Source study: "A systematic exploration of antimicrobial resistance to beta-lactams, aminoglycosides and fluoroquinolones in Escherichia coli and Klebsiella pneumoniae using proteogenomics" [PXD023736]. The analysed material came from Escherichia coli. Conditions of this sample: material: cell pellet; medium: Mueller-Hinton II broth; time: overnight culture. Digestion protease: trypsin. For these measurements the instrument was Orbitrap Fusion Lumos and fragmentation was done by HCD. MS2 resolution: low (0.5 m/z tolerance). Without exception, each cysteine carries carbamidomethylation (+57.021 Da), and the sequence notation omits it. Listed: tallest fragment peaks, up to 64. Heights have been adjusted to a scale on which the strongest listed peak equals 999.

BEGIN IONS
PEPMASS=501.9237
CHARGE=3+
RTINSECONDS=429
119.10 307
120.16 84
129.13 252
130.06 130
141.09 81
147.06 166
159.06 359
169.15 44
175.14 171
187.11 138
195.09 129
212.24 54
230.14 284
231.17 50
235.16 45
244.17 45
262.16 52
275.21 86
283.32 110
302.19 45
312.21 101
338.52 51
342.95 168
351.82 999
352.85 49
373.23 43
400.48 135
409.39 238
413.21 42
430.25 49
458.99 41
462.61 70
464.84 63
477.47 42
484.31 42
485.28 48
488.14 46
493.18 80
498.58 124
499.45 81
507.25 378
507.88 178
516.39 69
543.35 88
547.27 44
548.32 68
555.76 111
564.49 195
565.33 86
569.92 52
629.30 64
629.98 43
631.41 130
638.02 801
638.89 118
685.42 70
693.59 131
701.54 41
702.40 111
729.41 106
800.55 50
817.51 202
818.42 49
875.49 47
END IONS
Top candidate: TQFNPVDHPHRR [very strong]
Molecular formula: C65H98N24O18
Theoretical neutral mass: 1502.7491 Da
Precursor mass error: +0.1 ppm
Intensity explained: 44%
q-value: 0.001
From protein: Galactose-1-phosphate uridylyltransferase (galT, P09148)
Location: 2-13
Species: Escherichia coli
Measured neutral mass: 1502.749 Da
Order taken from the database: T1-Q2, P9-R11
Assignments:
ion	m/z
y1	175.14
b2	230.14
y4^2	283.32
y5^2	351.82
y6^2	409.39
y7^2	458.99
y8^2	507.25
y4-17	548.32
y9^2	564.49
y10^2	638.02
y5-17	685.42
y5	702.40
y6	817.51
y6 M+1	818.42